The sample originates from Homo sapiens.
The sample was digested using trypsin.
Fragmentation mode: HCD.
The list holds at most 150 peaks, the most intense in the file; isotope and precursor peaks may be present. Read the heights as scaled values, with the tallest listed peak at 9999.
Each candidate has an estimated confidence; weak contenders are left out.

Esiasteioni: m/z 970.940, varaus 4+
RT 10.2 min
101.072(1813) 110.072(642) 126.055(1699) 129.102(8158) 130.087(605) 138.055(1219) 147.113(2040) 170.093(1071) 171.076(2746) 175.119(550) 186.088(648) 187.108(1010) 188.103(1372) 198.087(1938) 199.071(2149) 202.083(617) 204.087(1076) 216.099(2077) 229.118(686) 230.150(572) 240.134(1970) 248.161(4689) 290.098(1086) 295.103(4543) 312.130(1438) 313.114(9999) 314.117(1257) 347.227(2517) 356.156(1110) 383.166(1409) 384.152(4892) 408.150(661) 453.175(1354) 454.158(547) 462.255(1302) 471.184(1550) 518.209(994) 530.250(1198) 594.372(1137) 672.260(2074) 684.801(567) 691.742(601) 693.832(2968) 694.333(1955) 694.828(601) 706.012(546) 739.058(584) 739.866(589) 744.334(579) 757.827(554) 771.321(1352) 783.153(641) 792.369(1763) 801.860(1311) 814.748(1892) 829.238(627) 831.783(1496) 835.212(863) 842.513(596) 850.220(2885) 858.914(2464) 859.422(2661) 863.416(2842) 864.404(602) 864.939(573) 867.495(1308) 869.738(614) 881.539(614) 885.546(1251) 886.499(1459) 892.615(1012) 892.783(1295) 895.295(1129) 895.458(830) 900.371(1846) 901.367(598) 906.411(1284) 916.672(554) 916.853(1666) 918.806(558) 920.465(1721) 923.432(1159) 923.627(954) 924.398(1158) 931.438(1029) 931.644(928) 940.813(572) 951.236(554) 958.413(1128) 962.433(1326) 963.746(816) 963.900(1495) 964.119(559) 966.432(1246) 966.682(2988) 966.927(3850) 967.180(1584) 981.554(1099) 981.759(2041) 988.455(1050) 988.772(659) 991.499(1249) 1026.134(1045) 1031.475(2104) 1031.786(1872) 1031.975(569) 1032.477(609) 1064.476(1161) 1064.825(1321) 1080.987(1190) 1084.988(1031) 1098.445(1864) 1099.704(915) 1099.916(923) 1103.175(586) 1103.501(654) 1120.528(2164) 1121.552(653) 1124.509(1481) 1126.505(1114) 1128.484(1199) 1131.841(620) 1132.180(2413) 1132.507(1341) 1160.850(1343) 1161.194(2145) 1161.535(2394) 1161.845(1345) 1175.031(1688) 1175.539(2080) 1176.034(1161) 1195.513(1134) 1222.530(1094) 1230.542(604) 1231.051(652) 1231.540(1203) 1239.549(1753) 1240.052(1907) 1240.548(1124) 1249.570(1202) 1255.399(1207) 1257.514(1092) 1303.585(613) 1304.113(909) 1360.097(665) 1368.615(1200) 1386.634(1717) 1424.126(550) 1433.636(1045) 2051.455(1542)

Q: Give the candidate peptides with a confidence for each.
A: QSNASSDVEVEEKETSVSKEDTDHEEKASNEDVTK
Conf.: 0.99

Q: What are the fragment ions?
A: 313.11 = b3-NH3, 129.10 = y1-H2O, 384.15 = b4-NH3, 248.16 = y2, 966.93 = prec-NH3++++ isotope, 966.68 = prec-NH3++++, 693.83 = y12++, 863.42 = y8, 347.23 = y3, 1132.18 = y30+++ isotope, 1161.54 = y31+++ 2nd isotope, 1120.53 = y10, 199.07 = b2-NH3, 1161.19 = y31+++ isotope, 1031.48 = y18++, 1175.54 = y21++ isotope, 216.10 = b2, 672.26 = b7-H2O, 147.11 = y1, 694.33 = y12++ isotope, 198.09 = b2-H2O, 1240.05 = y22++ isotope, 900.37 = b9-H2O, 101.07 = a1, 792.37 = y7, 1239.55 = y22++, 1386.63 = y12, 1175.03 = y21++, 967.18 = prec-NH3++++ 2nd isotope, 471.18 = b5-NH3, 1124.51 = y20++, 312.13 = b3-H2O, 383.17 = b4-H2O, 188.10 = a2, 771.32 = b8-H2O, 1160.85 = y31+++, 1132.51 = y30+++ 2nd isotope, 801.86 = y14++, 462.26 = y4, 314.12 = b3-NH3 isotope, 991.50 = y9, 966.43 = prec-H2O++++, 1249.57 = y11, 1368.62 = y12-H2O, 1128.48 = b11-H2O, 1080.99 = y19++, 1064.48 = y28+++, 1176.03 = y21++ 2nd isotope, 1240.55 = y22++ 2nd isotope, 1222.53 = y33+++, 1257.51 = b12-H2O, 290.10 = int. SSD, 988.46 = y26+++, 187.11 = int. SV, 229.12 = int. VE, 1231.05 = y22-H2O++ isotope, 186.09 = int. NA, 110.07 = Imm-H, 1131.84 = y30+++, 202.08 = int. SN, 1303.59 = y23++, 1032.48 = y18++ 2nd isotope, 130.09 = y1-NH3, 1230.54 = y22-H2O++, 901.37 = b9-H2O isotope, 230.15 = y2-H2O, 1031.98 = y18++ isotope, 757.83 = b14-H2O++, 1424.13 = y25-NH3++

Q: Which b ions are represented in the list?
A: b2.